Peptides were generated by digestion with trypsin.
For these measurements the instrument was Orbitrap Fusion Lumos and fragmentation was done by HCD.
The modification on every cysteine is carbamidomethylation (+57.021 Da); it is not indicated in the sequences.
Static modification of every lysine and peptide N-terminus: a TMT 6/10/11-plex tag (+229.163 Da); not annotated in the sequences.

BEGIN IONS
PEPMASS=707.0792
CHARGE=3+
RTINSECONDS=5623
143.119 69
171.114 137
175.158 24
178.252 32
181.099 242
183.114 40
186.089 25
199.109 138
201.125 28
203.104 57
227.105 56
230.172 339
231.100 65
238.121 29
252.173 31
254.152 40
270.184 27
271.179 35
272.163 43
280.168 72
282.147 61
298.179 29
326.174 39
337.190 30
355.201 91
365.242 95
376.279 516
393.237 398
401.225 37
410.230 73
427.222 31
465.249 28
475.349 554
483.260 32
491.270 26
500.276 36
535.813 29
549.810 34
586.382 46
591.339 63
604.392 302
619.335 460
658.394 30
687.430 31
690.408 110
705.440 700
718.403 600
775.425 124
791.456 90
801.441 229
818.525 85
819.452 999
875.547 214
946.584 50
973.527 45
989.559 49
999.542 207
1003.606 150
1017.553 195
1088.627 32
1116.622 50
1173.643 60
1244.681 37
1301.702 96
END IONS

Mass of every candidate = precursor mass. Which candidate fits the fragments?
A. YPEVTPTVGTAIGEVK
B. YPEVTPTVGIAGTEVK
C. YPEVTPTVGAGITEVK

Answer: C

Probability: 99%
Matched peaks:
* 376.279 = y1 +K
* 475.349 = y2 +V
* 604.392 = y3 +E
* 705.440 = y4 +T
* 818.525 = y5 +I
* 875.547 = y6 +G
* 946.584 = y7 +A
* 1003.606 = y8 +G
* 393.237 = b1 +Y
* 619.335 = b3 +PE
* 718.403 = b4 +V
* 819.452 = b5 +T
* 1017.553 = b7 +PT
* 1116.622 = b8 +V
* 1173.643 = b9 +G
* 1244.681 = b10 +A
* 1301.702 = b11 +G
* 586.382 = y3-H2O
* 687.430 = y4-H2O
* 801.441 = b5-H2O
* 999.542 = b7-H2O
* 365.242 = a1
* 591.339 = a3
* 690.408 = a4
* 791.456 = a5
* 989.559 = a7
* 1088.627 = a8
* 143.119 = GI-CO internal
* 171.114 = GI internal
* 181.099 = TP-H2O internal
* 183.114 = VT-H2O internal
* 186.089 = GAG internal
* 199.109 = TP internal
* 201.125 = VT internal
* 203.104 = TE-CO internal
* 227.105 = PE internal
* 231.100 = TE internal
* 254.152 = GIT-H2O internal
* 272.163 = GIT internal
* 280.168 = VTP-H2O internal
* 298.179 = VTP internal
* 326.174 = PEV internal
* 355.201 = PTVG internal
* 427.222 = PEVT internal
* 483.260 = PTVGAG internal
* 230.172 = whole tag